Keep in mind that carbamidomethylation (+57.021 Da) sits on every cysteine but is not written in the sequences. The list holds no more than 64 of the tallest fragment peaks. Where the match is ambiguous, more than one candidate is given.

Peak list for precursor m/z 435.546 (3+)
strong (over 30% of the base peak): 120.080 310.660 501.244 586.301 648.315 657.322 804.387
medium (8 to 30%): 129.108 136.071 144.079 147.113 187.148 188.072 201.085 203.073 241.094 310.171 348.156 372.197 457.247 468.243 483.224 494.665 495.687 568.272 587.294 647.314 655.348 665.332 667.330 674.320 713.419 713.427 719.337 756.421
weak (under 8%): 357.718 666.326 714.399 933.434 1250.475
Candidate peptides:
1. SRQEFAEFYK (0.99)
Calculated monoisotopic mass: 1303.6197 Da
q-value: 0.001
Source protein: 26S proteasome non-ATPase regulatory subunit 13 homolog B (LOC101505630, A0A1S2YZP5)
Position in protein: 170-179
Taxon: Cicer arietinum
Precursor neutral mass: 1303.616 Da
Order not shown by the fragments: S1-Q3
Matched peaks:
- 147.113: y1
- 310.171: y2
- 457.247: y3
- 657.322: y5
- 804.387: y6
- 933.434: y7
- 372.197: b3
- 501.244: b4
- 648.315: b5
- 719.337: b6
- 568.272: y4-H2O
- 483.224: b4-H2O
- 201.085: internal AE
- 348.156: internal EFA
- 120.080: immonium F

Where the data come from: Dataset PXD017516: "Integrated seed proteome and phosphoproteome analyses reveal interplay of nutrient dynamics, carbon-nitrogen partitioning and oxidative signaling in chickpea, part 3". Sample origin: Cicer arietinum. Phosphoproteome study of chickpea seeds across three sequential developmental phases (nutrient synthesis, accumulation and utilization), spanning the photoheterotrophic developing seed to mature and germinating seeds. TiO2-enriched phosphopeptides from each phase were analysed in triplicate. The peptides result from digestion with trypsin. Acquisition instrument: TripleTOF 6600.